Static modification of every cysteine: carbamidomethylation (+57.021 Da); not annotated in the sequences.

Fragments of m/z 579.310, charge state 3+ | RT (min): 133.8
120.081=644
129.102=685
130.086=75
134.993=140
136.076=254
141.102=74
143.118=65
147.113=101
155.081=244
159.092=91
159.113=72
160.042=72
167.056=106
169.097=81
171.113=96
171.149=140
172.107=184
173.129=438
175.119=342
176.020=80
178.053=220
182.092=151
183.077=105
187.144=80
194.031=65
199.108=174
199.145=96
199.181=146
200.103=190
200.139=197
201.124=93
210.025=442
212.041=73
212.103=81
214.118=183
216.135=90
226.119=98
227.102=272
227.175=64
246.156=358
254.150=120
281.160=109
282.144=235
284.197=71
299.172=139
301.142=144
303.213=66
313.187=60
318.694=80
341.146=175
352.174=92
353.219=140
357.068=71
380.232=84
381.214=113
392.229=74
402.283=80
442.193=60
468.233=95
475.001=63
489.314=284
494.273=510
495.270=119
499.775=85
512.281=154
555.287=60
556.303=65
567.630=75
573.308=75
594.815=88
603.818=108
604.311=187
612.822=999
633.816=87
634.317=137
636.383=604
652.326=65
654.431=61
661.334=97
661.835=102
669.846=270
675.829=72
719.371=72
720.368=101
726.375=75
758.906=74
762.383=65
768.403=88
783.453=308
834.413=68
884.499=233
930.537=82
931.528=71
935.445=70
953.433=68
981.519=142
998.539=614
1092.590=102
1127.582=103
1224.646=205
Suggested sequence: QAVVNPENTFFSVKR (99%)
PTMs: none
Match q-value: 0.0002
Precursor neutral mass: 1734.908 Da
Order not fixed by the main ion series: Q1-A2
Marked peaks:
612.82 y10²⁺
120.08 immonium F
998.54 y8
636.38 y5
494.27 b5-H2O
175.12 y1
783.45 y6
489.31 y4
227.10 internal-PE
669.85 y11²⁺
282.14 b3-NH3
884.50 y7
1224.65 y10
200.10 b2
604.31 y10-NH3²⁺
172.11 a2
214.12 internal-VN
341.15 internal-NPE
199.11 internal-PE-CO
512.28 b5
182.09 b2-H2O
981.52 y8-NH3
171.15 internal-VV-CO
299.17 b3
381.21 b4-NH3
281.16 b3-H2O
603.82 y10-H2O²⁺
183.08 b2-NH3
1127.58 y9
661.84 y11-NH3²⁺ isotope
720.37 b7-H2O
661.33 y11-NH3²⁺
199.15 internal-VV
171.11 internal-AV
499.78 y8²⁺
380.23 b4-H2O
212.10 internal-NP
402.28 y3
318.69 y5²⁺
573.31 precursor-H2O³⁺
392.23 y6²⁺
719.37 y12²⁺
834.41 b8-H2O
303.21 y2
143.12 internal-AV-CO
442.19 internal-PENT
555.29 y9-H2O²⁺
313.19 internal-VVN

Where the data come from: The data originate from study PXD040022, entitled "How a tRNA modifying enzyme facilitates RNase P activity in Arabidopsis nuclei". The biological material was derived from Nicotiana benthamiana. Conditions of this sample: material: leaves; extract: immunoprecipitation. Proteolytic enzyme: trypsin. Spectra were acquired on Q Exactive.